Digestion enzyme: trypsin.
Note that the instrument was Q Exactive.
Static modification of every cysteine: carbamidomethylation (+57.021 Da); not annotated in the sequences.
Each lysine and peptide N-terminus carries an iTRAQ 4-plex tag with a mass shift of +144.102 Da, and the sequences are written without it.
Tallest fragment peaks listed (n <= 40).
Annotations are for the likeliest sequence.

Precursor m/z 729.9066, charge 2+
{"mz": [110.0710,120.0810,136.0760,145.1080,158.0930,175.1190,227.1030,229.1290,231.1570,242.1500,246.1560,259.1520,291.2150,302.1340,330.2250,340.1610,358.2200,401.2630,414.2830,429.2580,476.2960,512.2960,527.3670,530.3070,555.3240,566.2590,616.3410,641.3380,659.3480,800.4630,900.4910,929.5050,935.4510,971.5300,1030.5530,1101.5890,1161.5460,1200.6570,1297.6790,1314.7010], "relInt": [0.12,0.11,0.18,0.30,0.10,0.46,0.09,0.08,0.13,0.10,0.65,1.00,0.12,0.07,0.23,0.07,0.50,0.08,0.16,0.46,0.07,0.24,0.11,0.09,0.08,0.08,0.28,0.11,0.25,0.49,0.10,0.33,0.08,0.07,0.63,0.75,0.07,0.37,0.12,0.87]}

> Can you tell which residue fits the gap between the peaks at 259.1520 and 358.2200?
The difference is 99.0680, which corresponds to valine (V), residue mass 99.0684.

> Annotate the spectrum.
whole tag (145.11) | y1-NH3 (158.09) | y1 (175.12) | y2-NH3 (229.13) | a1 (231.16) | ALG internal (242.15) | y2 (246.16) | b1 (259.15) | ATE internal (302.13) | a2 (330.23) | b2 (358.22) | a3 (401.26) | b3 (429.26) | b4-H2O (512.30) | b4 (530.31) | y6 (616.34) | b5-H2O (641.34) | b5 (659.35) | y8 (800.46) | b8 (900.49) | y9 (929.51) | b9 (971.53) | y10 (1030.55) | y11 (1101.59) | y12 (1200.66)

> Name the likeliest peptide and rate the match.
NVATEALGALEAR
How sure: 0.99

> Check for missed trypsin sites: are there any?
No, none.

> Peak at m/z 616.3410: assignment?
Ion: y6. m/z: 616.3410. Corresponds to the last 6 residues (GALEAR), charge 1+.